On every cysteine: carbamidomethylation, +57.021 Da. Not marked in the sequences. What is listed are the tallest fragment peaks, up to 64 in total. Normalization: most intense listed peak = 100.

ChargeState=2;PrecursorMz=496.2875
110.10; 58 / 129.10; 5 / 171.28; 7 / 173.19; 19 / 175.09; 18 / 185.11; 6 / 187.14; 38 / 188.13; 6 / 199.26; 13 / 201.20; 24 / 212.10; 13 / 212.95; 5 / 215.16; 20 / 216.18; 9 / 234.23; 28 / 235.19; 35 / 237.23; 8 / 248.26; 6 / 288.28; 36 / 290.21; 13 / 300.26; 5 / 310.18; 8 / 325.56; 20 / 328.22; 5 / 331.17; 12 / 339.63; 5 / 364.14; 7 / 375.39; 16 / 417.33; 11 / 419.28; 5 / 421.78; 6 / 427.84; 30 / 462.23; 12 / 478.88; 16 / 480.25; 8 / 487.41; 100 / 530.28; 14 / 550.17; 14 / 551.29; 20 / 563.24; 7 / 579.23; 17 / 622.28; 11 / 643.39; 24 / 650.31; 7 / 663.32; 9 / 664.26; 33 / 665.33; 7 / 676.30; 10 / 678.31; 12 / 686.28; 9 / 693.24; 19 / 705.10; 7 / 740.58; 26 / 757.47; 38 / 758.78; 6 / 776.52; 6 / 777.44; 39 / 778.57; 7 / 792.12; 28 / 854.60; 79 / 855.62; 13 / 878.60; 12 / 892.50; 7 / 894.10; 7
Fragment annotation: {"y1": 175.09, "y2": 288.28, "y3": 417.33, "y4": 530.28, "y5": 643.39, "y6": 757.47, "y7": 854.60, "y7²⁺": 427.84, "b2": 235.19, "b4": 462.23, "b3-H2O": 331.17, "b6-H2O": 686.28, "parent-H2O²⁺": 487.41, "y7+i": 855.62}
ID: HPNIIELR
Confidence: 0.99
Molecular formula: C44H74N14O12 | Theoretical neutral mass: 990.5611 Da | Precursor mass error: -0.6 ppm | Bond coverage: 7 of 7 | Source protein: Mitogen-activated protein kinase kinase kinase 21 (MAP3K21, Q5TCX8) | Position in protein: 180-187 | Taxon: Homo sapiens | Measured neutral mass: 990.560 Da

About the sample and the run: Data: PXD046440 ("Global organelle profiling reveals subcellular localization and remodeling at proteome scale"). Organisms in this study: Homo sapiens and Human coronavirus OC43. Proteolysis: trypsin. Run on Orbitrap Fusion Lumos, fragmented with HCD. The fragment scans are low resolution (about ±0.5 m/z).